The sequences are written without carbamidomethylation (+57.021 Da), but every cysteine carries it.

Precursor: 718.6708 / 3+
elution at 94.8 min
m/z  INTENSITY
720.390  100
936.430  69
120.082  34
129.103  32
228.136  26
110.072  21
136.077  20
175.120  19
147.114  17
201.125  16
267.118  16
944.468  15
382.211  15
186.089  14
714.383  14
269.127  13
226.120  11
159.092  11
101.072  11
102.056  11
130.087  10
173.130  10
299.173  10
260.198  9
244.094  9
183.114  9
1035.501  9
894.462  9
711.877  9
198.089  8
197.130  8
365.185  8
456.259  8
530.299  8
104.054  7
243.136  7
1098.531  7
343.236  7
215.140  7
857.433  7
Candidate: QSLEVDQSDAHSWYYLGR - 60%
Measured neutral mass: 2152.991 Da
Fragment assignments: 101.072 a1, 102.056 imm E, 110.072 imm H, 136.077 imm Y, 159.092 imm W, 175.120 y1, 198.089 b2-H2O, 857.433 y6, 944.468 y7

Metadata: The biological material was derived from Candida albicans. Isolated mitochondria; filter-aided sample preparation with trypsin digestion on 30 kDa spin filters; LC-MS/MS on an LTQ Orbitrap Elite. Conditions of this sample: material: isolated mitochondria; extract: FASP trypsin digest. The sample was digested using trypsin. Fragmentation by HCD; spectra measured on LTQ Orbitrap Elite.